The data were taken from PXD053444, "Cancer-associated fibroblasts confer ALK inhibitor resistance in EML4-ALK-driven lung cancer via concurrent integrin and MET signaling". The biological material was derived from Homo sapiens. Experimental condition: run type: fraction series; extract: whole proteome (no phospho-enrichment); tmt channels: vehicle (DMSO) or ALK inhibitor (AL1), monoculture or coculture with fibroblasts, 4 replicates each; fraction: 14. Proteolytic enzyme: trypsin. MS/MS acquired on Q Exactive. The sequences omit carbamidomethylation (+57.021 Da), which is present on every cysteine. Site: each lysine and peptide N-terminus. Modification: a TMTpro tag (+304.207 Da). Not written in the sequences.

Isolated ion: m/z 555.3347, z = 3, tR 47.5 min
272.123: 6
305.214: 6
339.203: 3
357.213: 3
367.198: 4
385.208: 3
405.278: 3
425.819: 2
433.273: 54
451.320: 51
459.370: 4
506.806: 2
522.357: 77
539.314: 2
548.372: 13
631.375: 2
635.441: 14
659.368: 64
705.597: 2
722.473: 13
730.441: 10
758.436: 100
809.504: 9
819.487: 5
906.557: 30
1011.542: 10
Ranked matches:
1. QPEVPSSLAK: 99%
Modifications: only the fixed ones
Elemental formula: C62[13C]14H128N14[15N]4O22
Error: +1.3 ppm
Share of listed intensity explained: 92%
Backbone bonds with an ion: 8 of 9
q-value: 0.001
Source protein: Protein Niban 1 (NIBAN1, Q9BZQ8)
Taxon: Homo sapiens
Precursor neutral mass: 1662.982 Da
Fragment matches:
internal-PSS: 272.12
tag ion: 305.21
internal-PSSL: 385.21
a1: 405.28
b1: 433.27
y1: 451.32
y2: 522.36
a3: 631.38
y3: 635.44
b3: 659.37
y4: 722.47
a4: 730.44
b4: 758.44
y5: 809.50
y6: 906.56
b7-H2O: 1011.54